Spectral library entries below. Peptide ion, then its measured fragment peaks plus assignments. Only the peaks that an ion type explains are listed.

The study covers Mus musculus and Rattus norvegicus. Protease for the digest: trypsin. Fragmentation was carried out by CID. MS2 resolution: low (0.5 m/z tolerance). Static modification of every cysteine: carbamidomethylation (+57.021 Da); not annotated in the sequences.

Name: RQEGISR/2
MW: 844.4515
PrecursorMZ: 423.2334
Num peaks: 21
175.06 60 y1
262.18 16 y2
268.14 16 b2-NH3
285.17 29 b2
386.29 49 a3
432.31 91 y4
433.36 9 y4+i
454.23 16 b4-NH3
471.29 35 b4
472.25 12 b4+i
543.34 16 y5-H2O
561.37 75 y5
562.45 8 y5+i
584.34 100 b5
585.40 16 b5+i
643.41 14 a6
653.38 31 b6-H2O
671.42 64 b6
672.41 36 b6+i
689.45 75 y6
690.48 15 y6+i
Estimated probability: 0.99

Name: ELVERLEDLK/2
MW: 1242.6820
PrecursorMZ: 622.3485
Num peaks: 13
215.12 3 a2
260.14 31 y2
375.32 3 y3
557.68 9 y9²⁺
773.51 5 y6
869.47 8 b7
902.55 5 y7
966.59 29 b8-H2O
984.60 100 b8
985.58 10 b8+i
1001.64 8 y8
1079.65 5 b9-H2O
1097.66 15 b9
Estimated probability: 0.99

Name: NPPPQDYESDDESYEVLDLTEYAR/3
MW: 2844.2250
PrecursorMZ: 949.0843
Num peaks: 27
409.30 17 y3
538.20 36 y4
639.30 47 y5
752.35 20 y6
753.41 8 y6+i
810.47 41 b14-H2O²⁺
819.21 12 b14²⁺
867.35 82 y7
868.52 28 y7+i
883.91 100 b15²⁺
962.53 12 y8-H2O
980.51 56 y8
981.68 11 y8+i
989.86 28 b17²⁺
1061.50 8 y9-H2O
1079.72 20 y9
1104.19 38 b19²⁺
1143.56 8 b10
1145.65 22 b20-H2O²⁺
1154.68 59 b20²⁺
1209.98 34 b21-H2O²⁺
1300.72 17 b22²⁺
1336.33 27 b23²⁺
1387.60 24 b12
1456.56 18 b13-H2O
1474.61 22 b13
1766.58 10 b15
Estimated probability: 0.99

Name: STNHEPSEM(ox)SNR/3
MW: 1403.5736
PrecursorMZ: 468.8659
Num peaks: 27
161.03 5 a2
189.06 7 b2
262.09 14 y4²⁺
289.10 6 y2
324.66 10 b6-H2O²⁺
326.60 11 y5²⁺
333.59 9 b6²⁺
359.13 19 y3-NH3
376.16 76 y3
418.64 41 y7²⁺
432.70 49 b8-H2O²⁺
441.56 92 b8²⁺
506.21 33 b9-H2O²⁺ or y4-NH3
515.27 18 b9²⁺
523.18 100 y4
524.26 10 y4+i
551.32 7 b5-H2O
569.23 31 b5
608.78 56 y10²⁺
634.22 9 y5-H2O
650.42 6 y11-H2O²⁺
652.25 23 y5
659.37 12 y11²⁺
666.25 6 b6
739.27 7 y6
753.29 12 b7
882.28 9 b8
Estimated probability: 0.99

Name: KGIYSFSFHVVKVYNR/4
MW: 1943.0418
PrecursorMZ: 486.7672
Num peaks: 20
175.04 10 y1
389.91 13 y6²⁺ or b10³⁺
452.30 46 y3
453.31 14 y3+i
462.40 15 b4
498.39 36 b13³⁺
507.95 40 y8²⁺
531.33 10 b5-H2O
549.30 44 b5
551.38 29 y4
581.49 51 y9²⁺
606.22 35 y15³⁺
625.02 100 y10²⁺
633.44 10 b11²⁺
679.51 11 y5
696.54 10 b6
698.62 47 y11²⁺
742.16 60 y12²⁺
778.47 11 y6
823.68 70 y13²⁺
Estimated probability: 0.99